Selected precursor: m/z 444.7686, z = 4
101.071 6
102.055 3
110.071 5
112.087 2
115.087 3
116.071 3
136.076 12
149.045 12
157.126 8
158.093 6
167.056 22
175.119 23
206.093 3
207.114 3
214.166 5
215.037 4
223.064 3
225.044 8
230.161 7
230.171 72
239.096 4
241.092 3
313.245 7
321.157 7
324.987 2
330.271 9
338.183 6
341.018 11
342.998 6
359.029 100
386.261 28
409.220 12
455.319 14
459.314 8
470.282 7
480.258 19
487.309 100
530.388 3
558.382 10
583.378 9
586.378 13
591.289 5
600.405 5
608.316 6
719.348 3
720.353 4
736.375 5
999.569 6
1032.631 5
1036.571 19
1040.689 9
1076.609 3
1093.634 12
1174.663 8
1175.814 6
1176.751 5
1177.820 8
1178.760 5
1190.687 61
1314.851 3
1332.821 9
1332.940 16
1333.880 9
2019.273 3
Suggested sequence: [TMT6plex]-KEVPK[TMT6plex]QQAAYR (medium, 80%) or K[TMT6plex]EVPK[TMT6plex]QQAAYR (very low, 20%)
Localization is not certain.
Protein: Protein RCC2 (RCC2, Q9P258)
Species: Homo sapiens
Neutral mass: 1775.045 Da
Annotation, assuming the first: 487.309 -> b2 | 230.171 -> intact tag | 1190.687 -> y8 | 175.119 -> y1 | 480.258 -> y4 | 455.319 -> int(PK[TMT6plex]) | 586.378 -> b3 | 409.220 -> y3 | 136.076 -> immonium Y | 1093.634 -> y7 | 558.382 -> a3 | 330.271 -> a1 | 1040.689 -> b5 | 583.378 -> int(PK[TMT6plex]Q) | 459.314 -> a2 | 321.157 -> y2-17 | 470.282 -> b2-17 | 101.071 -> immonium Q | 338.183 -> y2 | 158.093 -> y1-17 | 608.316 -> y5 | 736.375 -> y6 | 591.289 -> y5-17 | 719.348 -> y6-17 | 1076.609 -> y7-17 | 102.055 -> immonium E | 112.087 -> immonium R-17

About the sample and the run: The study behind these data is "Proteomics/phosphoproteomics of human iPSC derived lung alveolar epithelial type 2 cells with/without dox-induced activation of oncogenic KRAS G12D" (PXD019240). The sample was obtained from Homo sapiens. Sample details: strain: iPSC line with NKX2-1 GFP and SFTPC tdTomato reporters; material: iPSC-derived alveolar epithelial type 2 cells; genotype: doxycycline-inducible KRAS G12D in AAVS1; extract: whole proteome; tmt mix: doxycycline vs vehicle. The proteins were cleaved with trypsin. Mass spectrometer: Q Exactive HF-X. These are deconvoluted peaks, so an ion of higher charge, the precursor included, can appear at its 1+ m/z.